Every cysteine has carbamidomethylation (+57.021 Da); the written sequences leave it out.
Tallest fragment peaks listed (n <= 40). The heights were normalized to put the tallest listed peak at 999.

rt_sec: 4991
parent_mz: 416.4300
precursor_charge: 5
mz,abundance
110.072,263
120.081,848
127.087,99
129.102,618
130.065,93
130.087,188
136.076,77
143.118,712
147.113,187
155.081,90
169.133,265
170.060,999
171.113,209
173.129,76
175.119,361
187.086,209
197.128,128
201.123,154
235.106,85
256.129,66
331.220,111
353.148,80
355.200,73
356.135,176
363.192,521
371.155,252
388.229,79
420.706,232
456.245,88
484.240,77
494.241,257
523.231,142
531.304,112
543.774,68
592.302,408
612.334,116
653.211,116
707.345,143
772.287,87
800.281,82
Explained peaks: y1 +R 175.119; y2 +R 331.220; y6(2+) 363.192; y7(2+) +D 420.706; y8(2+) +F 494.241; y9(2+) +V 543.774; y10(2+) +P 592.302; b2 +AV 171.113; a2 143.118; int PG-28 127.087; int PG 155.081; int VP-28 169.133; int VP 197.128; int PGT 256.129; int VPGT 355.200; int PGTD 371.155; int PGTDL 484.240; int PGTDLK 612.334; immonium H 110.072; immonium F 120.081
Best candidate: AVPGTDLKIPVFDAGHERR
P(correct): 0.90
Lower-ranked matches: n/a
Modifications: none
Chemical formula: C92H148N28O27
Intensity explained: 58%
Organism: Homo sapiens

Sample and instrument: The sample was prepared from Homo sapiens. Sample details: material: peripheral blood mononuclear cells; treatment: untreated control; extract: nuclear proteins; method: Q Exactive LC-MS/MS. The digestion used trypsin. Fragmentation method: HCD.